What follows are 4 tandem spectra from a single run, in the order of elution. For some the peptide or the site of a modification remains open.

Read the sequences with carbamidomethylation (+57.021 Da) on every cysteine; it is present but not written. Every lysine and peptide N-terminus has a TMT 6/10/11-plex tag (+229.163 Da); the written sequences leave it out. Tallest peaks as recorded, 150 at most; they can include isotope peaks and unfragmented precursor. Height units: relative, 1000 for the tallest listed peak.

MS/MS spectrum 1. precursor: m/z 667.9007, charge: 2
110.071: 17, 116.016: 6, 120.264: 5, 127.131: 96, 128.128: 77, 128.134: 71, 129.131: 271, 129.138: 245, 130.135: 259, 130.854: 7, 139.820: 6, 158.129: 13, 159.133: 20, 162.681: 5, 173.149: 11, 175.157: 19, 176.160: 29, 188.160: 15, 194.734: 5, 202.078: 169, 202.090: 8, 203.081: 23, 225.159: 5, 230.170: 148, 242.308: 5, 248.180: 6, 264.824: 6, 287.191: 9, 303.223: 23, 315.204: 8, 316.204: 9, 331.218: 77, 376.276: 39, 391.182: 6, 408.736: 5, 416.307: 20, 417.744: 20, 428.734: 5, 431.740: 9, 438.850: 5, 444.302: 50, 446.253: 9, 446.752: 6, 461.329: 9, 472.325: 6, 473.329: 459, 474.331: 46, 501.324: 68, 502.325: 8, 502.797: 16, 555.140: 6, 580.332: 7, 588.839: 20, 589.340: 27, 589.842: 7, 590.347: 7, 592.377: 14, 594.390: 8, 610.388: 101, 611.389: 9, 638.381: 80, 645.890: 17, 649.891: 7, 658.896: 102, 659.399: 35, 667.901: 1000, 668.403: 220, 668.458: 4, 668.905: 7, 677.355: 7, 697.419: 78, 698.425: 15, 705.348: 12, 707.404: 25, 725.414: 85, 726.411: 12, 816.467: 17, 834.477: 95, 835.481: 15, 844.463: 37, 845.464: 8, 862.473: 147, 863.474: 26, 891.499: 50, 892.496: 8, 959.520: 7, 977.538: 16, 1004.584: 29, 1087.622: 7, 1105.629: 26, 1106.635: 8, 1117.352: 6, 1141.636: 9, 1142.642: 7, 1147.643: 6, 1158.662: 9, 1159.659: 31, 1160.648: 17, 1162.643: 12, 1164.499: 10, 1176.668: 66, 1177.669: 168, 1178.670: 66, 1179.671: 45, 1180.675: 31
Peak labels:
m/z 376.276: y1+
m/z 473.329: y2+
m/z 610.388: y3+
m/z 697.419: y4+
m/z 834.477: y5+
m/z 417.744: y5++
m/z 891.499: y6+
m/z 446.253: y6++
m/z 1004.584: y7+
m/z 502.797: y7++
m/z 331.218: b1+
m/z 444.302: b2+
m/z 501.324: b3+
m/z 638.381: b4+
m/z 725.414: b5+
m/z 862.473: b6+
m/z 431.740: b6++
m/z 959.520: b7+
m/z 592.377: y3-H2O+
m/z 816.467: y5-H2O+
m/z 408.736: y5-H2O++
m/z 707.404: b5-H2O+
m/z 844.463: b6-H2O+
m/z 303.223: a1+
m/z 416.307: a2+
m/z 658.896: p-H2O++
m/z 667.901: p++
m/z 110.071: imm. H
m/z 230.170: cleaved tag
m/z 127.131: tag reporter
m/z 128.128: tag reporter
m/z 128.134: tag reporter
m/z 129.131: tag reporter
m/z 129.138: tag reporter
m/z 130.135: tag reporter
m/z 446.752: y6++ isotope
m/z 474.331: y2+ isotope
m/z 502.325: b3+ isotope
m/z 611.389: y3+ isotope
m/z 659.399: p-H2O++ isotope
m/z 668.403: p++ isotope
m/z 668.905: p++ 2nd isotope
m/z 698.425: y4+ isotope
m/z 726.411: b5+ isotope
m/z 835.481: y5+ isotope
m/z 845.464: b6-H2O+ isotope
m/z 863.474: b6+ isotope
m/z 892.496: y6+ isotope
Likeliest peptide: TLGHSHPK
Conf.: near certain, 99%
Close rivals: none in contention
Elemental formula: C54[13C]8H101N15[15N]2O15 | Calculated mass: 1333.7872 Da | Bonds covered: 7 of 7 | Peptide ends: one end was not made by the enzyme

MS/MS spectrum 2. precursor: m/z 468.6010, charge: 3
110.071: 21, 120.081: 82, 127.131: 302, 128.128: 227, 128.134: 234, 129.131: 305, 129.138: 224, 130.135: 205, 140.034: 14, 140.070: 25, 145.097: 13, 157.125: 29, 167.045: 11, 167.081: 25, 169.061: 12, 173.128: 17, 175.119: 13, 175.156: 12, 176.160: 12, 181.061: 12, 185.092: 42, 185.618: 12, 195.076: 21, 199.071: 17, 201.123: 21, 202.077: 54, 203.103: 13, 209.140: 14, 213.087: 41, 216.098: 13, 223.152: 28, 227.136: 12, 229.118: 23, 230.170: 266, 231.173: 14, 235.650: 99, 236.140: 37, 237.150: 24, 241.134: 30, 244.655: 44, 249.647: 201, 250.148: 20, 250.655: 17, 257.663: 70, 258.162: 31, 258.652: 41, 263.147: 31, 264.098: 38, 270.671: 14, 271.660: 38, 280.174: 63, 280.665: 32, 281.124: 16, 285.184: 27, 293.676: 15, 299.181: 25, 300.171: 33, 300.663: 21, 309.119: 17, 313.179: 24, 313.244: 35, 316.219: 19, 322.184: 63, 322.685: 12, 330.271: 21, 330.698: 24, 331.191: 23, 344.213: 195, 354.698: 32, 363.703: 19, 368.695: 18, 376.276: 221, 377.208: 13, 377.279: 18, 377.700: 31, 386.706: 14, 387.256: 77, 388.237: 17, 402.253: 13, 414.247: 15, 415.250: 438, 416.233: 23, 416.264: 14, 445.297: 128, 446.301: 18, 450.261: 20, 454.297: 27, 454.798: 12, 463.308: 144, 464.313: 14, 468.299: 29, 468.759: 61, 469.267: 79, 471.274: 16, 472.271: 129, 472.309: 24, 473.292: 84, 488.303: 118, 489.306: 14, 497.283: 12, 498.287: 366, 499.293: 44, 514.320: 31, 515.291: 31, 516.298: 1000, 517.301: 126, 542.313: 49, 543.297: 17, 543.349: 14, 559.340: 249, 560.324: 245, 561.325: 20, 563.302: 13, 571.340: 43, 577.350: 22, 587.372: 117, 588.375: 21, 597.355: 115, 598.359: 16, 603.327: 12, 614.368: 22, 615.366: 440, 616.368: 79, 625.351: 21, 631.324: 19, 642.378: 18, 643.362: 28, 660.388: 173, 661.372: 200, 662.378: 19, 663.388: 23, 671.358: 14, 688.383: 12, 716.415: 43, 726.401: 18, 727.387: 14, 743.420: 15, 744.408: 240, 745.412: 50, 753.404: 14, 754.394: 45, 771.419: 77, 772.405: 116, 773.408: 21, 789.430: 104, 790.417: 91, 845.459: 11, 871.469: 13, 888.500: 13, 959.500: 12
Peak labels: -
Likeliest peptide: no peptide assigned

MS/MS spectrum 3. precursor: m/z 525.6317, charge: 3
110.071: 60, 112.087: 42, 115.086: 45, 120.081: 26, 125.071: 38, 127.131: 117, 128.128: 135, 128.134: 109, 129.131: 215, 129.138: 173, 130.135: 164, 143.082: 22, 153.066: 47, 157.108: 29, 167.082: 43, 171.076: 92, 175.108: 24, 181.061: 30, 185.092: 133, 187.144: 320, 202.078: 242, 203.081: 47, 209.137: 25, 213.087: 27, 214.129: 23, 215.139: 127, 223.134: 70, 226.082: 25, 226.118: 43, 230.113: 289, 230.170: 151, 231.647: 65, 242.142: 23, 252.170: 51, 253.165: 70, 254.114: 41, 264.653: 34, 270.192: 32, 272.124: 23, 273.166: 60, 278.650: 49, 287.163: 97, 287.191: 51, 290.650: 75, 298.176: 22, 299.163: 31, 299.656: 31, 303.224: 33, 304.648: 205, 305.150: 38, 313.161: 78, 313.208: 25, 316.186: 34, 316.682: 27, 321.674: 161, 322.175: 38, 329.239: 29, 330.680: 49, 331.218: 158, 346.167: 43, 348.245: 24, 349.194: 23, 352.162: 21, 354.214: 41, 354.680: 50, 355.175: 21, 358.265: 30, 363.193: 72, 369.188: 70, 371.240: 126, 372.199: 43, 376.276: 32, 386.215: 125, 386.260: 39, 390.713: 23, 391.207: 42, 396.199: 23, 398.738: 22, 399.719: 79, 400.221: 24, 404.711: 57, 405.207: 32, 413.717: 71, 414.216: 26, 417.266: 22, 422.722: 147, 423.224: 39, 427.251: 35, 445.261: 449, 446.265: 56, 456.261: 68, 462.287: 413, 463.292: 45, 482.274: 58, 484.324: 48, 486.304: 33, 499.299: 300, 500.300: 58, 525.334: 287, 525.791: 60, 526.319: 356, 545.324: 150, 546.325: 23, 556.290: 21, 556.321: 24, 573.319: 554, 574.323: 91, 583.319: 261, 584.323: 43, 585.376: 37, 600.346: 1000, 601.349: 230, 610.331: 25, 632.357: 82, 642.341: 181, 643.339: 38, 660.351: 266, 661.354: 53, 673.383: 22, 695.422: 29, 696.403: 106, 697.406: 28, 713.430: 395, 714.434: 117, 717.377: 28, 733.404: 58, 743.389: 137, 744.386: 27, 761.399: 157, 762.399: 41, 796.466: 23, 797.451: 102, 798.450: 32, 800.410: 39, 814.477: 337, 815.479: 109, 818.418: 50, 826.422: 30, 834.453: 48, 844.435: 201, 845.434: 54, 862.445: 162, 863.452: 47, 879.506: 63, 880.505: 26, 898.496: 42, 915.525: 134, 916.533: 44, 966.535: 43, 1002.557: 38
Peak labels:
m/z 230.113: y2+
m/z 386.215: y3+
m/z 499.299: y4+
m/z 600.346: y5+
m/z 713.430: y6+
m/z 814.477: y7+
m/z 915.525: y8+
m/z 1002.557: y9+
m/z 331.218: b1+
m/z 445.261: b2+
m/z 573.319: b3+
m/z 660.351: b4+
m/z 761.399: b5+
m/z 862.445: b6+
m/z 673.383: b10++
m/z 213.087: y2-NH3+
m/z 369.188: y3-NH3+
m/z 482.274: y4-NH3+
m/z 583.319: y5-NH3+
m/z 695.422: y6-H2O+
m/z 696.403: y6-NH3+
m/z 796.466: y7-H2O+
m/z 797.451: y7-NH3+
m/z 398.738: y7-H2O++
m/z 898.496: y8-NH3+
m/z 427.251: b2-H2O+
m/z 556.290: b3-NH3+
m/z 642.341: b4-H2O+
m/z 743.389: b5-H2O+
m/z 844.435: b6-H2O+
m/z 303.224: a1+
m/z 417.266: a2+
m/z 545.324: a3+
m/z 632.357: a4+
m/z 733.404: a5+
m/z 834.453: a6+
m/z 187.144: int(TI-CO)
m/z 215.139: int(TI)
m/z 270.192: int(LR)
m/z 298.176: int(TTI-H2O)
m/z 316.186: int(TTI)
m/z 371.240: int(TLR)
m/z 484.324: int(ITLR)
m/z 112.087: imm. R-NH3
m/z 230.170: cleaved tag
m/z 127.131: tag reporter
m/z 128.128: tag reporter
m/z 128.134: tag reporter
m/z 129.131: tag reporter
m/z 129.138: tag reporter
m/z 130.135: tag reporter
m/z 446.265: b2+ isotope
m/z 500.300: y4+ isotope
m/z 546.325: a3+ isotope
m/z 574.323: b3+ isotope
m/z 584.323: y5-NH3+ isotope
m/z 601.349: y5+ isotope
m/z 643.339: b4-H2O+ isotope
m/z 661.354: b4+ isotope
m/z 697.406: y6-NH3+ isotope
m/z 714.434: y6+ isotope
m/z 744.386: b5-H2O+ isotope
m/z 762.399: b5+ isotope
m/z 798.450: y7-NH3+ isotope
m/z 815.479: y7+ isotope
m/z 845.434: b6-H2O+ isotope
m/z 863.452: b6+ isotope
m/z 916.533: y8+ isotope
Likeliest peptide: TNQSTTITLRPN
Conf.: very likely, 90%
Close rivals: none in contention
Elemental formula: C63[13C]4H116N19[15N]O23 | Calculated mass: 1573.8627 Da | Bonds covered: 10 of 11 | Peptide ends: one end was not made by the enzyme

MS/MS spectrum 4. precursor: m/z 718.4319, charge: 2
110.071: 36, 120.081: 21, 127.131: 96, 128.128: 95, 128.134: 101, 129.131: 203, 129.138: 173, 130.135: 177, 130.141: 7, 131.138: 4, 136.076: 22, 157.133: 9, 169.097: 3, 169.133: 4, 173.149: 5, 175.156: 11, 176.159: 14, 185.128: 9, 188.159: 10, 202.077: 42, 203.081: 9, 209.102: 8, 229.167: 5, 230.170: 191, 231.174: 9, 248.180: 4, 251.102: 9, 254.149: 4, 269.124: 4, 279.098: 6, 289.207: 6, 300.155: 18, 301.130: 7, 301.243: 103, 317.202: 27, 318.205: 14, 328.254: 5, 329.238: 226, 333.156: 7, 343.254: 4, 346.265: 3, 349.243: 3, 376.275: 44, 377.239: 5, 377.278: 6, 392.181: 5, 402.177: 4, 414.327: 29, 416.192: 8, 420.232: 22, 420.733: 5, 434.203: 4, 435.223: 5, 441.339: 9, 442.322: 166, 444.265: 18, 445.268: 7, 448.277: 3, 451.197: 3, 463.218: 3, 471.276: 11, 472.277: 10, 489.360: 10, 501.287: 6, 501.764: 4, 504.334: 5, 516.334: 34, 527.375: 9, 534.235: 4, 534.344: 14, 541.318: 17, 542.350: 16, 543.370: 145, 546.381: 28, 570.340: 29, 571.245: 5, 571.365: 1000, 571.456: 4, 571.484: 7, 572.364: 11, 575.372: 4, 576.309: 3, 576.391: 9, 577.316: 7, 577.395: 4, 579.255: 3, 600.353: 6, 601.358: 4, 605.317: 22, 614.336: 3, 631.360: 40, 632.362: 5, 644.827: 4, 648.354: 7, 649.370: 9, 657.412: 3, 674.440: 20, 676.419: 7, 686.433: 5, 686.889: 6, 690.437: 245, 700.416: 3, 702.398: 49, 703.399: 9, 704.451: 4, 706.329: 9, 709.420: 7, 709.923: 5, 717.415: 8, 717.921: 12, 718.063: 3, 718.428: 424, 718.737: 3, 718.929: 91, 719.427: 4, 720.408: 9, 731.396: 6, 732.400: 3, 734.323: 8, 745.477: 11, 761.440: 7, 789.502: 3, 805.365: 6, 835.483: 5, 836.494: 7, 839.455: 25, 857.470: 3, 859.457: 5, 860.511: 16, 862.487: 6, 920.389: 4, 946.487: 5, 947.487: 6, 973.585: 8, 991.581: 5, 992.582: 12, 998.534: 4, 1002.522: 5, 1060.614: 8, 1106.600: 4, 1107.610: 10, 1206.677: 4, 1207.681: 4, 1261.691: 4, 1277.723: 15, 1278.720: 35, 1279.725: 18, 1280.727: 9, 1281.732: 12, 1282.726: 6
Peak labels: -
Likeliest peptide: no reliable match

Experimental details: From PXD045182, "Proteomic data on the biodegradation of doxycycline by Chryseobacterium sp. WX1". Organism of origin: Chryseobacterium sp. P567. Conditions of this sample: strain: WX1; material: cells; time: 24 h; medium: doxycycline degradation medium. Proteins were subjected to digestion with trypsin. Note that the data were acquired on Orbitrap Exploris 480 with HCD fragmentation.